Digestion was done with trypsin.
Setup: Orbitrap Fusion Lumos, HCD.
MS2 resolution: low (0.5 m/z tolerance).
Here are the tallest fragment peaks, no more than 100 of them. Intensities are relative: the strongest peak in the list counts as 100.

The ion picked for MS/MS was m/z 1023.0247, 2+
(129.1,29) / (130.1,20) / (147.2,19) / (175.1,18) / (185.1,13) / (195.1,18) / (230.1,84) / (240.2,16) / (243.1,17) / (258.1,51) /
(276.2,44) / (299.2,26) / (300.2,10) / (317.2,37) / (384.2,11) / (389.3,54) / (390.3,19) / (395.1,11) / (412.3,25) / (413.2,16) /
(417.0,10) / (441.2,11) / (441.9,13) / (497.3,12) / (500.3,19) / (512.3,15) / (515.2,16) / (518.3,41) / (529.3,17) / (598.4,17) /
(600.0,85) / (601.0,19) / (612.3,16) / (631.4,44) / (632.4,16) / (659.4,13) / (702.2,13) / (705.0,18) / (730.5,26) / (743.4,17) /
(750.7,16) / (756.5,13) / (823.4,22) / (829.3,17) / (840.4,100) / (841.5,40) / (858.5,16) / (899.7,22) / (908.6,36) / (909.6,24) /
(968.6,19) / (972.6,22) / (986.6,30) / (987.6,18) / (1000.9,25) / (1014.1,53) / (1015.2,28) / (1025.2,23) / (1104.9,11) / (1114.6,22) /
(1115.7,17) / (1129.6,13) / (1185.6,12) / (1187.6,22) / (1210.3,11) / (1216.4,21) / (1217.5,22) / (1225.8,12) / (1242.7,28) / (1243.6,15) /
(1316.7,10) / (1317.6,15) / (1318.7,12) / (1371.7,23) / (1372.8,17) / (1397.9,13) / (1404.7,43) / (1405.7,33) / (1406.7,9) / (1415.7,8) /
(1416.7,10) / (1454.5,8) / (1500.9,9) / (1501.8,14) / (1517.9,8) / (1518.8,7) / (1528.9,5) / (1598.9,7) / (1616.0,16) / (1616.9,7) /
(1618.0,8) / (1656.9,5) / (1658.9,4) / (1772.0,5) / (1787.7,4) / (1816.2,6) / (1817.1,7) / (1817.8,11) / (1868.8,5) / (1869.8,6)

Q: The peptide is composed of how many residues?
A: The peptide is 17 residues long.

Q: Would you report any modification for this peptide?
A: No.

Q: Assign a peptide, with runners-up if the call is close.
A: {"TQSLDEEQKQQVLELEK": "99%"}

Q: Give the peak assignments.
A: y(1) = 147.2; y(2) = 276.2; y(3) = 389.3; y(4) = 518.3; y(5) = 631.4; y(6) = 730.5; y(7) = 858.5; y(8) = 986.6; y(9) = 1114.6; y(10) = 1242.7; y(11) = 1371.7; y(12) = 1500.9; y(15)++ = 908.6; y(16)++ = 972.6; b(2) = 230.1; b(3) = 317.2; b(10) = 1187.6; b(14) = 1656.9; y(1)-H2O = 129.1; y(2)-H2O = 258.1; y(4)-H2O = 500.3; y(13)-NH3 = 1598.9; b(3)-H2O = 299.2; b(4)-H2O = 412.3; parent-H2O++ = 1014.1; y(3) 13C = 390.3; y(5) 13C = 632.4; y(8) 13C = 987.6; y(9) 13C = 1115.7; y(10) 13C = 1243.6; y(11) 13C = 1372.8

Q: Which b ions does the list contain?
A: b2, b3, b10 and b14.

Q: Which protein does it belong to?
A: Family with sequence similarity 184, member A (Fam184a, E9PW83), residues 431 to 447.

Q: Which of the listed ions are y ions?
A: y1, y2, y3, y4, y5, y6, y7, y8, y9, y10, y11, y12, y15 and y16.

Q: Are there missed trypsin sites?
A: 1: after K9.